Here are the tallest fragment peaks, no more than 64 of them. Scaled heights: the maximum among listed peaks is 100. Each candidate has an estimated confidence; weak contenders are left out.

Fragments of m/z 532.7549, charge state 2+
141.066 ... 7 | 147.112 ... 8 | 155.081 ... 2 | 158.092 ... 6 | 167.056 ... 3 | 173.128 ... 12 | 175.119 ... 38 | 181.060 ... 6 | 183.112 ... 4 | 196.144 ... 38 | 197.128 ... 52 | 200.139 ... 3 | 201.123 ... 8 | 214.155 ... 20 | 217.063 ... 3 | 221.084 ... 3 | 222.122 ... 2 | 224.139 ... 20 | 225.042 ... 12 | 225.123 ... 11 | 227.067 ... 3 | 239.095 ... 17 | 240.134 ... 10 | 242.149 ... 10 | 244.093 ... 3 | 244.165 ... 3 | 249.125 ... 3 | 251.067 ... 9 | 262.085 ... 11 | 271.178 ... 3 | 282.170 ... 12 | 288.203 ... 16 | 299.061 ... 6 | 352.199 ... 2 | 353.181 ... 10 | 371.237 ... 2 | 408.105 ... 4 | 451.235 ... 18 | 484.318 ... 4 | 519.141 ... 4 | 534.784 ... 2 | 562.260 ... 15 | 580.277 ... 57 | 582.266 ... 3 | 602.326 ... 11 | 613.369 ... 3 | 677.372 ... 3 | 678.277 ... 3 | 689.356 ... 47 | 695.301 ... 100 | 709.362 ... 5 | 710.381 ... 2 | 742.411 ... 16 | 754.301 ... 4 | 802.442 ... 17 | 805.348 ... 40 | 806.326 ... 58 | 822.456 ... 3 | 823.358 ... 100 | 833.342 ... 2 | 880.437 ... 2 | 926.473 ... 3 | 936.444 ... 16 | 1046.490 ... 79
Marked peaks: 823.358 [y6] | 695.301 [y5] | 806.326 [y6-17] | 580.277 [y4] | 805.348 [y6-18] | 175.119 [y1] | 224.139 [b2-18] | 214.155 [a2] | 451.235 [y3] | 936.444 [y7] | 288.203 [y2] | 562.260 [y4-18] | 225.123 [b2-17] | 353.181 [b3-17] | 242.149 [b2] | 158.092 [y1-17] | 408.105 [int(DEM[Dioxidation])] | 271.178 [y2-17] | 678.277 [y5-17] | 244.093 [int(QD)] | 352.199 [b3-18]
Best hit: QLQDEM[Dioxidation]LR
Assignment confidence: 90%
Formula: C42H73N13O17S | Precursor error: -1.5 ppm | Explained intensity: 55% | Bonds covered: 7 of 7 | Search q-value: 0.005 | Protein match: Prelamin-A/C (LMNA, P02545) | Species: Homo sapiens | Measured neutral mass: 1063.495 Da | Residues whose order the peaks leave open: none

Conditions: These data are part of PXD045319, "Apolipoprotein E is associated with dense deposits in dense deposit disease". The sample analysed here came from Homo sapiens. Recorded for this sample: material: laser-microdissected glomeruli (FFPE kidney biopsy); clinical group: dense deposit disease. The protein sample was treated with trypsin for digestion.